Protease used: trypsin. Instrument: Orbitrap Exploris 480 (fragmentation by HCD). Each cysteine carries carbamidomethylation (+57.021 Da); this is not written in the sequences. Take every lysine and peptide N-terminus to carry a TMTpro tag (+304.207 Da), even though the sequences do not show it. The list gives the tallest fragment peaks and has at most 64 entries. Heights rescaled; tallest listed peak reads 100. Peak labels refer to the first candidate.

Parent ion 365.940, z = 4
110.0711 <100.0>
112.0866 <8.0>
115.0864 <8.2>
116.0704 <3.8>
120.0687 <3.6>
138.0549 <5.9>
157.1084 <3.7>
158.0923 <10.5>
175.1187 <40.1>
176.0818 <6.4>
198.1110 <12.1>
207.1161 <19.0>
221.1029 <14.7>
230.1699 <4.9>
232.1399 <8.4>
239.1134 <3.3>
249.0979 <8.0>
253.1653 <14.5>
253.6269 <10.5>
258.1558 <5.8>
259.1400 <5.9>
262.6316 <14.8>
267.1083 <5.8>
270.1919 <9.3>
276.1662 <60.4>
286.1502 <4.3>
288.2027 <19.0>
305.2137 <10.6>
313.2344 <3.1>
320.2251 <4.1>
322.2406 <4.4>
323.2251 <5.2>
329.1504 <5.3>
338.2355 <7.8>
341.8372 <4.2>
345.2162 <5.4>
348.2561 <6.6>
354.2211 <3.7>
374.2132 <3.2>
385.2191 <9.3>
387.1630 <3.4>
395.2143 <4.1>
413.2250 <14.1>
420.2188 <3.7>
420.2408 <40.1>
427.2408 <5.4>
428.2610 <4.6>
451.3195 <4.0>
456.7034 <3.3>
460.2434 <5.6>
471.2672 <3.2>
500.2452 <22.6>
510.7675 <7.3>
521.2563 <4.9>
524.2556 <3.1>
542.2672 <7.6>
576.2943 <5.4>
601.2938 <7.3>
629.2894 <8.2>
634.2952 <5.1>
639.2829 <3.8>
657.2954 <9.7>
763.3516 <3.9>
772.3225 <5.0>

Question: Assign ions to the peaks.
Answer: 175.12 is y1 | 276.17 is y2 | 413.23 is y3 | 207.12 is y3++ | 542.27 is y4 | 657.30 is y5 | 329.15 is y5++ | 772.32 is y6 | 521.26 is y8++ | 420.24 is b1 | 345.22 is b3++ | 460.24 is b5++ | 157.11 is y1-H2O | 158.09 is y1-NH3 | 258.16 is y2-H2O | 259.14 is y2-NH3 | 395.21 is y3-H2O | 198.11 is y3-H2O++ | 524.26 is y4-H2O | 262.63 is y4-H2O++ | 639.28 is y5-H2O | 221.10 is HT-H2O internal | 239.11 is HT internal | 249.10 is EH-H2O internal | 267.11 is EH internal | 270.19 is LR internal | 385.22 is LRN[+0.9840] internal | 387.16 is RN[+0.9840]D internal | 500.25 is LRN[+0.9840]D internal | 110.07 is imm. H | 112.09 is imm. R-NH3 | 305.21 is whole tag

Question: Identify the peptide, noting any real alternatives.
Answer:
1) DLRN[+0.9840]DEHTR, probability 0.99

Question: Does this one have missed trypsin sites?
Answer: 1 (after R3).

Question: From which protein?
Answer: Transforming protein RhoA (RHOA, P61586), residues 120 to 128.

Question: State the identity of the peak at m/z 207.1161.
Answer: The signal at m/z 207.1161 is annotated y3++: the last 3 residues (HTR), charge 2+.